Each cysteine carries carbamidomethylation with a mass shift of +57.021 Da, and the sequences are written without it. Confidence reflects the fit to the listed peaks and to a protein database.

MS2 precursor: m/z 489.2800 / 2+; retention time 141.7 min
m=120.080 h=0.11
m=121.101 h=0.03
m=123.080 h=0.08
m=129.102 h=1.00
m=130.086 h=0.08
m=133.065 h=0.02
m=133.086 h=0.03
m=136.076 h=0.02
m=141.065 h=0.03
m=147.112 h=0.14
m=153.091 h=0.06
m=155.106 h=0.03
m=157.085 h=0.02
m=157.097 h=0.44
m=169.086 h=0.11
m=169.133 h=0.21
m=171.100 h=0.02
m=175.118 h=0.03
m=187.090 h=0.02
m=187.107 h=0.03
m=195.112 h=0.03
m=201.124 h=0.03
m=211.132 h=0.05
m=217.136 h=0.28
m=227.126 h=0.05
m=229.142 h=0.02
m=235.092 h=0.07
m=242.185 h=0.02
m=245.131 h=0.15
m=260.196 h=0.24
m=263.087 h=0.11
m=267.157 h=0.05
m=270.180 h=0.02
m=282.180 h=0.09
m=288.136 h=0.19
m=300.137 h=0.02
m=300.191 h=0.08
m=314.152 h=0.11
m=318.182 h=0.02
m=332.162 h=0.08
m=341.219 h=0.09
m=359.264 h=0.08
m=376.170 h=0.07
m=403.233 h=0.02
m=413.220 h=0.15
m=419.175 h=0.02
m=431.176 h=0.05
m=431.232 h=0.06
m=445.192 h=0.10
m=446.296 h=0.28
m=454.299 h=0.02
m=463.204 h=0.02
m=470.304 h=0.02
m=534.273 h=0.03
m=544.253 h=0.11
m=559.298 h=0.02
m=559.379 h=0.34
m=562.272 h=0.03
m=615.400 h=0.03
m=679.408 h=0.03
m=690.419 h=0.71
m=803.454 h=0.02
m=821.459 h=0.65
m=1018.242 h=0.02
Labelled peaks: 147.11 = y(1) +K | 260.20 = y(2) +L | 359.26 = y(3) +V | 446.30 = y(4) +S | 559.38 = y(5) +L | 690.42 = y(6) +M | 821.46 = y(7) +M | 157.10 = b(1) +(+43.01)-I | 288.14 = b(2) +M | 419.18 = b(3) +M | 130.09 = y(1)-NH3 | 242.19 = y(2)-H2O | 803.45 = y(7)-H2O | 129.10 = a(1) | 187.11 = int SV | 201.12 = int LS | 217.14 = int ML-CO | 235.09 = int MM-CO | 245.13 = int ML | 263.09 = int MM | 282.18 = int LSV-H2O | 300.19 = int LSV | 314.15 = int MLS-H2O | 332.16 = int MLS | 376.17 = int MML | 431.23 = int MLSV | 463.20 = int MMLS
Peptide: (+43.01)-IMMLSVLK (confident)
Modifications: carbamylation on the N-terminus; Chemical formula: C43H80N10O11S2; Theoretical neutral mass: 976.5449 Da; Precursor mass error: +0.5 ppm; Bonds covered: 7 of 7; Protein: UDP-glucose:glycoprotein glucosyltransferase 1 (UGGT1, Q9NYU2); Order not fixed by the main ion series: none

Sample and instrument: Species sampled: Homo sapiens. Experimental condition: run type: fraction series; strain: HEK293; material: cells; dose: 1 mg peptide; fraction: 04. Proteins were digested with trypsin. Fragmentation type: HCD.